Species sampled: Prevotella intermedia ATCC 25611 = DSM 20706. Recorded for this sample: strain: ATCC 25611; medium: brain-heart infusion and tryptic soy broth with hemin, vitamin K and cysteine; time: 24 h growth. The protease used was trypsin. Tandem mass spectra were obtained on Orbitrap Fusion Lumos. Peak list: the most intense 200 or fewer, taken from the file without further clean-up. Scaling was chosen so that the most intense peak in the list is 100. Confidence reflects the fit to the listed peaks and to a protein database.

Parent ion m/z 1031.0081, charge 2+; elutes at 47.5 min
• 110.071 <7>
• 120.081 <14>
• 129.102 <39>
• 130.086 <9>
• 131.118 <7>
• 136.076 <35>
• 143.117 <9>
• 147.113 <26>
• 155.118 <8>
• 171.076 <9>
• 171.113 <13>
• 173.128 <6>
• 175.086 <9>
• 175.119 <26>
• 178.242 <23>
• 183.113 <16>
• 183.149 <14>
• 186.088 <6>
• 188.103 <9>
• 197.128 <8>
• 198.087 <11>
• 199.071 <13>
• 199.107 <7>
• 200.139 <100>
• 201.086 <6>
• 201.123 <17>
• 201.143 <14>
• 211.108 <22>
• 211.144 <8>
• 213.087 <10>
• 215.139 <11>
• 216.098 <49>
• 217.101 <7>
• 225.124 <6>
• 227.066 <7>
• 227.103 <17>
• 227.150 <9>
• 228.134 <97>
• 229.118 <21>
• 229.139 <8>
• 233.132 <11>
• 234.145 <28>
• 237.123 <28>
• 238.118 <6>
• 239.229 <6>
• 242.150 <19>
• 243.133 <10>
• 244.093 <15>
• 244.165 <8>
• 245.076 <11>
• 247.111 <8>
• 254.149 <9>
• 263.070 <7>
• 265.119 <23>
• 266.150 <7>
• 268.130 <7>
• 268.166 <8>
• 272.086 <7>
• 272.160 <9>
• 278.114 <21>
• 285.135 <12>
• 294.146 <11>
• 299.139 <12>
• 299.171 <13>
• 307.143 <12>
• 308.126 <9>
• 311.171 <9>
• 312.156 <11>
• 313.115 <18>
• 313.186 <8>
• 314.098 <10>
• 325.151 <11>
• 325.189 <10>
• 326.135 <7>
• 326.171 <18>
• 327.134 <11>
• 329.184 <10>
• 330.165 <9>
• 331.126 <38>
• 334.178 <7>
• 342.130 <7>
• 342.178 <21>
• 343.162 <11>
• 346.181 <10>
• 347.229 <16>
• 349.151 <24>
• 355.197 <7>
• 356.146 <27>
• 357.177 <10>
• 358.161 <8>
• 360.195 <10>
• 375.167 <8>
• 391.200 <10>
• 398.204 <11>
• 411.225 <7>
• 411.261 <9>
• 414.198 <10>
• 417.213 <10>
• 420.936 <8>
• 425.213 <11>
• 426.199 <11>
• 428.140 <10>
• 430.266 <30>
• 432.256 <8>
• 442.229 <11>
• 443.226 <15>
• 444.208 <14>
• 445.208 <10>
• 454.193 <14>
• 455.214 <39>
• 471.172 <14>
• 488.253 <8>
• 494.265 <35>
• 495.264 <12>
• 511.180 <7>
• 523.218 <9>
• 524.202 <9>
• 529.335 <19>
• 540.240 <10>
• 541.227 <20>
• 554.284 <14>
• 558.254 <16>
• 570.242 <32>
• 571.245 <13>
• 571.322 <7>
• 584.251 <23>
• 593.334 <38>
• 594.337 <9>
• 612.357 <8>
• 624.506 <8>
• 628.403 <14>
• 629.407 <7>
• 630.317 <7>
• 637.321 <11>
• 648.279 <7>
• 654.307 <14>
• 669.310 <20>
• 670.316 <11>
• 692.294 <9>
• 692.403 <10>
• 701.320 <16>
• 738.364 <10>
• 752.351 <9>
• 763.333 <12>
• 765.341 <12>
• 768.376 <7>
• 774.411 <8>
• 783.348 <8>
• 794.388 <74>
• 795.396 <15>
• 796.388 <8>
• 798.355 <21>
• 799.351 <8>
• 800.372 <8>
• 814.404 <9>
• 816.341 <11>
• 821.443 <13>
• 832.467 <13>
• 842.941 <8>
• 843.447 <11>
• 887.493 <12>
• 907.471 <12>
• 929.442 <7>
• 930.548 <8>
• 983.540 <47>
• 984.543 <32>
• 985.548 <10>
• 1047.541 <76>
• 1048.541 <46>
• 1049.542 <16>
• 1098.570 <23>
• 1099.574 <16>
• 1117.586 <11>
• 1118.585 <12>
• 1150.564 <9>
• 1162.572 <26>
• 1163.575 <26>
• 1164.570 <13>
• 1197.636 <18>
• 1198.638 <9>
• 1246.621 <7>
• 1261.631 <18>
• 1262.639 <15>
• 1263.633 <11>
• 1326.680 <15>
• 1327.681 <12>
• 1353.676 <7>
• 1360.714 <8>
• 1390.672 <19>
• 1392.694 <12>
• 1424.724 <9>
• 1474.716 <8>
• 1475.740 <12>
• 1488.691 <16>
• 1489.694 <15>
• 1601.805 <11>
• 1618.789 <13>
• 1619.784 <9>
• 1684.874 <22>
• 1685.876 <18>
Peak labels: y1 +K at 147.113; y2 +S at 234.145; y3 +I at 347.229; y4 +M[Oxidation] at 494.265; y5 +V at 593.334; y6 +V at 692.403; y7 +E at 821.443; y9 +PE at 1047.541; y10 +D at 1162.572; y11 +V at 1261.631; y12 +E at 1390.672; y14 +DI at 1618.789; b2 +NL at 228.134; b3 +N at 342.178; b4 +T at 443.226; b5 +D at 558.254; b7 +IE at 800.372; y1-H2O at 129.102; y1-NH3 at 130.086; y4-CH4SO at 430.266; y5-CH4SO at 529.335; y6-CH4SO at 628.403; y9-CH4SO at 983.540; y10-CH4SO at 1098.570; y11-CH4SO at 1197.636; y12-CH4SO at 1326.680; b2-NH3 at 211.108; b3-NH3 at 325.151; b4-H2O at 425.213; b4-NH3 at 426.199; b5-H2O at 540.240; b5-NH3 at 541.227; b6-NH3 at 654.307; b7-NH3 at 783.348; a2 at 200.139; int(LNT-H2O) at 311.171; int(VDP) at 312.156; int(NTD-H2O) at 313.115; int(LNT) at 329.184; int(TDI) at 330.165; int(NTD) at 331.126; int(DPE) at 342.130; int(VVM[Oxidation]) at 346.181; int(PEE) at 356.146; int(DIE) at 358.161; int(VM[Oxidation]I) at 360.195; int(LNTD) at 444.208; int(PEEV) at 455.214; int(DPEE) at 471.172; int(PEEVV) at 554.284; int(PEEVVM[Oxidation]) at 701.320; a2 13C at 201.143; b2 13C at 229.139; y4 13C at 495.264; y5 13C at 594.337; y6-CH4SO 13C at 629.407; y9-CH4SO 13C at 984.543; y9-CH4SO 13C2 at 985.548; y9 13C at 1048.541; y9 13C2 at 1049.542; y10-CH4SO 13C at 1099.574; y10 13C at 1163.575; y10 13C2 at 1164.570; y11-CH4SO 13C at 1198.638; y11 13C at 1262.639; y11 13C2 at 1263.633; y12-CH4SO 13C at 1327.681; y14 13C at 1619.784
Possible peptides:
1. NLNTDIEVDPEEVVM[Oxidation]ISK [99%]
PTMs: oxidation on M15
Intensity explained: 47%
Bond coverage: 15 of 17
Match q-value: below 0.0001
Neutral mass: 2060.002 Da